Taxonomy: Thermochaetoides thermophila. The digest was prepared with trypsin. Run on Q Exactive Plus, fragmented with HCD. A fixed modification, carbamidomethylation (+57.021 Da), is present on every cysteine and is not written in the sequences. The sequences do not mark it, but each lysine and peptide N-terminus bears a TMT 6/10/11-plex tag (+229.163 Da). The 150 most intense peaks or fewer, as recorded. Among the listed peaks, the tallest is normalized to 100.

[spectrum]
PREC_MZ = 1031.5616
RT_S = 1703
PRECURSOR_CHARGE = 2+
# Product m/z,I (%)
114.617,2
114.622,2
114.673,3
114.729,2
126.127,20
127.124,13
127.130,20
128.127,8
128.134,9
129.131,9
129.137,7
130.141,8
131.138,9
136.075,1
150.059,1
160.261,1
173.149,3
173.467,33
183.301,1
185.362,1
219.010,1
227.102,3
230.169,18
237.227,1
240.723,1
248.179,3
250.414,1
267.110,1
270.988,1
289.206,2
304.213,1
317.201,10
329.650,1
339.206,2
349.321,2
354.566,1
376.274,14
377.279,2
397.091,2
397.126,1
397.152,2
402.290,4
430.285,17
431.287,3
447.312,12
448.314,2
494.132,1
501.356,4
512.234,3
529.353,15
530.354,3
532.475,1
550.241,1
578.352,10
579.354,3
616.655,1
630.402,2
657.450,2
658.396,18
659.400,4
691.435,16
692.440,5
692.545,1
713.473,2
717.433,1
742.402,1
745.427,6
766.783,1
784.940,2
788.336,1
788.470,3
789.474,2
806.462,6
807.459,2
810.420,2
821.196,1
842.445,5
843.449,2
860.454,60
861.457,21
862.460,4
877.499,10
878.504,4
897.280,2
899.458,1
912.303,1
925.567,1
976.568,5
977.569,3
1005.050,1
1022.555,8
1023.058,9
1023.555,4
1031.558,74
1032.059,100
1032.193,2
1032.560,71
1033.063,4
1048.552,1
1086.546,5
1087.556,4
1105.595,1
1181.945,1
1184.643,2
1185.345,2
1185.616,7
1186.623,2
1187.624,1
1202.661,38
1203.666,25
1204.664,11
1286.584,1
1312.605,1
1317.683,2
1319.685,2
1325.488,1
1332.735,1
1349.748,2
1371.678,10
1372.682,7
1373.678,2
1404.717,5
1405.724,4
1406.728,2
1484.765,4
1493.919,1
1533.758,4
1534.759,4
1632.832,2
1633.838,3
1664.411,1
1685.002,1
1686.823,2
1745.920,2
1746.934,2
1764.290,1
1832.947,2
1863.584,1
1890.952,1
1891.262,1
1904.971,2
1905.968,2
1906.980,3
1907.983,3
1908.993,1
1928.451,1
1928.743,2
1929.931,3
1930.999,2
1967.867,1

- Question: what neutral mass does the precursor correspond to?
  It comes to 2061.109 Da, via (m/z − 1.00728) × 2.

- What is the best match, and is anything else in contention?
    SLVESDPEVADIMAK: 0.99

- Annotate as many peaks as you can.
  1032.059 is parent^2+ M+1 | 1031.558 is parent^2+ | 1032.560 is parent^2+ M+2 | 860.454 is b6 | 1202.661 is y9 | 1203.666 is y9 M+1 | 861.457 is b6 M+1 | 127.130 is tag reporter | 126.127 is tag reporter | 658.396 is b4 | 230.169 is intact tag | 430.285 is b2 | 691.435 is y4 | 529.353 is b3 | 376.274 is y1 | 127.124 is tag reporter | 447.312 is y2 | 1204.664 is y9 M+2 | 578.352 is y3 | 1371.678 is b11 | 877.499 is y6 | 317.201 is b1 | 131.138 is tag reporter | 129.131 is tag reporter | 128.134 is tag reporter | 1023.058 is parent-H2O^2+ M+1 | 1022.555 is parent-H2O^2+ | 130.141 is tag reporter | 128.127 is tag reporter | 129.137 is tag reporter | 1185.616 is b9 | 1372.682 is b11 M+1 | 806.462 is y5 | 745.427 is b5 | 1086.546 is b8 | 1404.717 is y11 | 692.440 is y4 M+1 | 976.568 is y7 | 842.445 is b6-H2O | 1033.063 is parent^2+ M+3 | 1023.555 is parent-H2O^2+ M+2 | 402.290 is a2 | 1533.758 is y12 | 1534.759 is y12 M+1 | 501.356 is a3 | 659.400 is b4 M+1 | 1087.556 is b8 M+1 | 1484.765 is b12 | 1405.724 is y11 M+1 | 862.460 is b6 M+2 | 878.504 is y6 M+1 | 579.354 is y3 M+1 | 530.354 is b3 M+1 | 1633.838 is y13 M+1 | 977.569 is y7 M+1 | 512.234 is int PEVAD | 431.287 is b2 M+1 | 227.102 is int PE | 1317.683 is y10 | 1186.623 is b9 M+1 | 1406.728 is y11 M+2 | 807.459 is y5 M+1 | 843.449 is b6-H2O M+1 | 630.402 is a4 | 448.314 is y2 M+1 | 1746.934 is y14 M+1 | 1373.678 is b11 M+2 | 289.206 is a1 | 377.279 is y1 M+1 | 1184.643 is y9-H2O | 1745.920 is y14 | 1632.832 is y13 | 717.433 is a5 | 1187.624 is b9 M+2

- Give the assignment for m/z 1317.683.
  That's y10 at m/z 1317.683, in other words the last 10 residues (DPEVADIMAK), charge 1+.

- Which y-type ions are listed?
  y1, y2, y3, y4, y5, y6, y7, y9, y10, y11, y12, y13 and y14.

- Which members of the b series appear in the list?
  b1, b2, b3, b4, b5, b6, b8, b9, b11 and b12.

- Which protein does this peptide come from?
  Serine hydroxymethyltransferase (CTHT_0016310, G0S282, Chaetomium thermophilum), residues 24 to 38.